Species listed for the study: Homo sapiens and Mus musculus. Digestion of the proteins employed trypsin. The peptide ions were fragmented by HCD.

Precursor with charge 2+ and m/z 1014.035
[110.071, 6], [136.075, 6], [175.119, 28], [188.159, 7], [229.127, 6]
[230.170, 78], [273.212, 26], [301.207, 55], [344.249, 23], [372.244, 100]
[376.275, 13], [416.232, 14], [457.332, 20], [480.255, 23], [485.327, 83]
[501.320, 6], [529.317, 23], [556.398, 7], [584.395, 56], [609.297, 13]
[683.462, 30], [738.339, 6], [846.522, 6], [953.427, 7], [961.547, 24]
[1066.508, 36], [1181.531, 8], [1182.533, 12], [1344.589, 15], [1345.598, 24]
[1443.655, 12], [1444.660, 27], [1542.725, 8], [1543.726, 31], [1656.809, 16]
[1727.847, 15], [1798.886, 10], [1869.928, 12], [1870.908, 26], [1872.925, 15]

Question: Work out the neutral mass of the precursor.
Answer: 2026.055 Da, found by subtracting 1.00728 from the m/z and multiplying the difference by 2.

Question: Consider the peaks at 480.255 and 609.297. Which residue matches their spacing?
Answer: The match is glutamate (E): gap 129.042, residue mass 129.043.

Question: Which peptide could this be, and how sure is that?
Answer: [TMT6plex]-AAIVVYDITNEESFAR
Confidence: confident, 99%

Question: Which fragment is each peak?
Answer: 175.12 -> y1, 480.26 -> y4, 609.30 -> y5, 738.34 -> y6, 953.43 -> y8, 1066.51 -> y9, 1181.53 -> y10, 1344.59 -> y11, 1443.66 -> y12, 1542.73 -> y13, 301.21 -> b1, 372.24 -> b2, 485.33 -> b3, 584.40 -> b4, 683.46 -> b5, 846.52 -> b6, 961.55 -> b7, 229.13 -> y2-NH3, 273.21 -> a1, 344.25 -> a2, 457.33 -> a3, 556.40 -> a4, 136.08 -> Y immonium, 230.17 -> intact tag

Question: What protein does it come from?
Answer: Ras-related protein Rab-5A (RAB5A, P20339, Homo sapiens), residues 95 to 110; the same sequence is also encoded elsewhere (other genes: 1).

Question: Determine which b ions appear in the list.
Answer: b1, b2, b3, b4, b5, b6 and b7.

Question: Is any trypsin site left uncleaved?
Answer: Count: 0.